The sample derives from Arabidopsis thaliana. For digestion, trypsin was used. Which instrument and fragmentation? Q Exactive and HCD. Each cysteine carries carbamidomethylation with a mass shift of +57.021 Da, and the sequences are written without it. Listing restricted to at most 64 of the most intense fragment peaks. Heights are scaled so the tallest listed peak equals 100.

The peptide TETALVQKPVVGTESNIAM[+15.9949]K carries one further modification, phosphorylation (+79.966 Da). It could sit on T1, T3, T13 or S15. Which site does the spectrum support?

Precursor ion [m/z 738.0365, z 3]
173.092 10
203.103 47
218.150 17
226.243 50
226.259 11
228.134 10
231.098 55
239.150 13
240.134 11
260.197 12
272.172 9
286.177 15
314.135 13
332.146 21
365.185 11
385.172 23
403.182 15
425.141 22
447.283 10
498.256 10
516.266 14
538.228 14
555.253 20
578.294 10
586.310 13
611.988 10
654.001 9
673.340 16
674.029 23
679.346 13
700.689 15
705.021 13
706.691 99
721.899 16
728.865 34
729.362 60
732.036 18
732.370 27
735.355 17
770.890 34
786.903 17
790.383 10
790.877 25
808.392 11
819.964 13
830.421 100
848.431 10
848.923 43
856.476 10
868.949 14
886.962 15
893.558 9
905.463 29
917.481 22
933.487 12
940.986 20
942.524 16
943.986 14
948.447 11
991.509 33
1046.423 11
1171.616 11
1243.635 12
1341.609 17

y6 at 679.346 and y7 at 808.392 can be explained by T13 but not by S15. T13 fits b3 at 332.146, y15^2 at 848.923 and y16^2 at 905.463; the alternative, T3, fails to. There is a fit between b2 at 231.098, y15^2 at 848.923 and y18^2 at 991.509 and T13, and none between b2 at 231.098, y15^2 at 848.923 and y18^2 at 991.509 and T1. The modification is assigned to T13: TETALVQKPVVGT[+79.9663]ESNIAM[+15.9949]K.

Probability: 98%
Assignments:
203.103 a2
231.098 b2
286.177 int TAL
314.135 b3-H2O
332.146 b3
365.185 y3
385.172 b4-H2O
403.182 b4
498.256 b5-H2O
516.266 b5
679.346 y6
732.036 p-H2O^3
732.370 p-NH3^3
735.355 y13^2
790.383 y7-H2O
790.877 y14-NH3^2
808.392 y7
848.923 y15^2
856.476 y16-H3PO4^2
905.463 y16^2
940.986 y17^2
942.524 y18-H3PO4^2
948.447 y9-H3PO4
991.509 y18^2
1046.423 y9
1243.635 y12-H3PO4
1341.609 y12